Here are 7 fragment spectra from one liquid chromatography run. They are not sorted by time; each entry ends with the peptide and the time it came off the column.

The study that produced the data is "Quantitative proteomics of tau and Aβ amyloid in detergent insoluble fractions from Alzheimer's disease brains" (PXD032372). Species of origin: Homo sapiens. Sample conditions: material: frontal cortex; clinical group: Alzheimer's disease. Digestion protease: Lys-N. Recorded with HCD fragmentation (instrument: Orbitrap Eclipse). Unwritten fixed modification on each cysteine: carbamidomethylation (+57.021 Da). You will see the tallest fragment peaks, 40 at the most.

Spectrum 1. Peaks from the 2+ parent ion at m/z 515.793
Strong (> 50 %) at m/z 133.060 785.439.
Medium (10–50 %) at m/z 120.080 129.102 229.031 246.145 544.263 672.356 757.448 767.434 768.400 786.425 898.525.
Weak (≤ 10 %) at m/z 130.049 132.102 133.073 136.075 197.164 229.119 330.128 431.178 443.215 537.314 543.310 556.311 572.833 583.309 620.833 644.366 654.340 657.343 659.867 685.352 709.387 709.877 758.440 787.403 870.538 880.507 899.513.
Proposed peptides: {"KLTAEELLN": 0.99}
Peak identities: 133.060 y1, 785.439 b7, 672.356 b6, 757.448 a7, 246.145 y2, 898.525 b8, 767.434 b7-H2O, 543.310 b5, 431.178 internal TAEE, 229.119 y2-NH3, 654.340 b6-H2O, 443.215 internal AEEL, 880.507 b8-H2O, 330.128 internal AEE
RT: 56.9 min

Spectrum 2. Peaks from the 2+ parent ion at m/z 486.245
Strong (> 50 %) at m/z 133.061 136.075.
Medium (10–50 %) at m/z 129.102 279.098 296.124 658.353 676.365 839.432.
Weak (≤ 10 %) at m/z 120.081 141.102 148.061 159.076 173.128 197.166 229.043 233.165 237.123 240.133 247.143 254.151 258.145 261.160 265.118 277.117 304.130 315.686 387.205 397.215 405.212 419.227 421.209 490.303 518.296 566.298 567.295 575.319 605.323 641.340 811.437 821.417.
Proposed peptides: {"KEFLGTYN": 0.99}
Peak identities: 133.061 y1, 136.075 Y immonium, 658.353 b6-H2O, 676.365 b6, 296.124 y2, 279.098 y2-NH3, 839.432 b7, 258.145 b2, 575.319 b5, 120.081 F immonium, 240.133 b2-H2O, 821.417 b7-H2O, 518.296 b4, 811.437 a7, 237.123 internal TY-CO, 405.212 b3, 277.117 internal EF, 159.076 internal GT, 490.303 a4, 233.165 internal FL-CO, 419.227 internal FLGT, 387.205 b3-H2O, 265.118 internal TY, 261.160 internal FL
RT: 43.8 min

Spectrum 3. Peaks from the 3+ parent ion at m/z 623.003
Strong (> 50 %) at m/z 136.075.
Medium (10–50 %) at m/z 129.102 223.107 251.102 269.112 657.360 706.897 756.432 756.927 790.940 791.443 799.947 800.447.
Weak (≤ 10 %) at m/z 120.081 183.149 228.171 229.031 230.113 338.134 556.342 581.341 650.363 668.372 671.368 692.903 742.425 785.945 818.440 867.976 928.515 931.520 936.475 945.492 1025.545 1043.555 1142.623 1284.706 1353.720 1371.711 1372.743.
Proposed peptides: {"KVTQVDFLPREVVSYS": 0.99}
Peak identities: 136.075 Y immonium, 791.443 b14-H2O++ iso1, 706.897 b12++, 790.940 b14-H2O++, 800.447 b14++ iso1, 799.947 b14++, 657.360 b11++, 756.927 b13++ iso1, 756.432 b13++, 269.112 y2, 251.102 y2-H2O, 120.081 F immonium, 671.368 b6, 230.113 internal TQ, 936.475 y8, 818.440 b7, 931.520 b8, 668.372 internal PREVVS, 228.171 b2, 581.341 internal PREVV, 338.134 y3-H2O, 556.342 b5
RT: 76.8 min

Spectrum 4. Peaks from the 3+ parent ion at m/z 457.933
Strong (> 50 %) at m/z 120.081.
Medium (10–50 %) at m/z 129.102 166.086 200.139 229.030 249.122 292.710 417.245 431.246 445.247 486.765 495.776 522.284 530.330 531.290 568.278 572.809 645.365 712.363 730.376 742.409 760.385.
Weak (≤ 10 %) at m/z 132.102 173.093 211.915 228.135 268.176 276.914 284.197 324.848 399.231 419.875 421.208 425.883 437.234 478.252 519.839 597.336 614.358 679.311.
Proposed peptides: {"KKELIDDIERL": 0.99}
Peak identities: 129.102 b2++, 417.245 y3, 760.385 y6, 645.365 y5, 530.330 y4, 132.102 y1, 437.234 y7++, 399.231 y3-H2O
RT: 56.8 min

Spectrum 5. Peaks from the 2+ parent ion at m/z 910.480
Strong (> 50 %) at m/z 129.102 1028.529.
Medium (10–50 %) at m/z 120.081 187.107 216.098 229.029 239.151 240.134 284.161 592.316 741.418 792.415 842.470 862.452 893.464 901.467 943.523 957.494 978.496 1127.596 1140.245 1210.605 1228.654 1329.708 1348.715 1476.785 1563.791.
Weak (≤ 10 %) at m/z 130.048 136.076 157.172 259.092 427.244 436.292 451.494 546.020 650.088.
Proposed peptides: {"KQSFTTVADTPENLRL": 0.99}
Peak identities: 1028.529 y9, 1563.791 y14, 842.470 y7, 120.081 F immonium, 1329.708 y12, 1228.654 y11, 741.418 y6, 957.494 y8, 1127.596 y10, 901.467 precursor-H2O++, 978.496 b9, 592.316 b5, 1476.785 y13, 239.151 b2-H2O, 216.098 internal QS, 792.415 b7, 240.134 b2-NH3
RT: 66.5 min

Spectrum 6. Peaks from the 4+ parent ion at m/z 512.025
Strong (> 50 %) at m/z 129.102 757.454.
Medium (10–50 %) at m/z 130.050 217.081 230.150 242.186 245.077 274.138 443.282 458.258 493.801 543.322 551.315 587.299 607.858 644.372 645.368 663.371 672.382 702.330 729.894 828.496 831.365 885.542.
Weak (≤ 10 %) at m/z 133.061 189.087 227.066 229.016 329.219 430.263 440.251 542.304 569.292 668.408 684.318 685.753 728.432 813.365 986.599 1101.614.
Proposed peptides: {"KISEEDELDTKLTRIPSA": 0.99}
Peak identities: 757.454 y7, 644.372 y6, 607.858 y11++, 493.801 y9++, 551.315 y10++, 702.330 b6, 458.258 b4, 274.138 y3, 831.365 b7, 217.081 internal SE, 729.894 y13++, 885.542 y8, 672.382 y12++, 587.299 b5, 230.150 internal TK, 663.371 y12-H2O++, 242.186 b2, 245.077 internal ED, 443.282 y8++, 543.322 y5, 430.263 a4, 684.318 b6-H2O, 189.087 internal SE-CO, 569.292 b5-H2O, 986.599 y9, 542.304 y10-H2O++, 1101.614 y10, 813.365 b7-H2O, 329.219 b3, 440.251 b4-H2O, 227.066 internal ED-H2O
RT: 59.1 min

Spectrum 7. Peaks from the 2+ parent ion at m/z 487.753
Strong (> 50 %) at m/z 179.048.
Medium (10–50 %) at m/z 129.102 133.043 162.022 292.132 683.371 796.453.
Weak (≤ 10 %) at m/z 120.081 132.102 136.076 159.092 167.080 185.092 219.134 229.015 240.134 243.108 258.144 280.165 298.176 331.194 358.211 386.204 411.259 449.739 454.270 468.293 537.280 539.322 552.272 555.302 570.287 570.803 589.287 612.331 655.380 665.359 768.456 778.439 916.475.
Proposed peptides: {"KEGAPSLLC": 0.99}
Peak identities: 179.048 y1, 683.371 b7, 133.043 C(cam) immonium, 292.132 y2, 796.453 b8, 655.380 a7, 570.287 b6, 552.272 b6-H2O, 768.456 a8, 665.359 b7-H2O, 386.204 b4, 298.176 internal PSL, 280.165 internal PSL-H2O, 411.259 internal PSLL, 778.439 b8-H2O, 185.092 b4-NH3++, 240.134 b2-H2O, 358.211 a4, 258.144 b2
RT: 45.6 min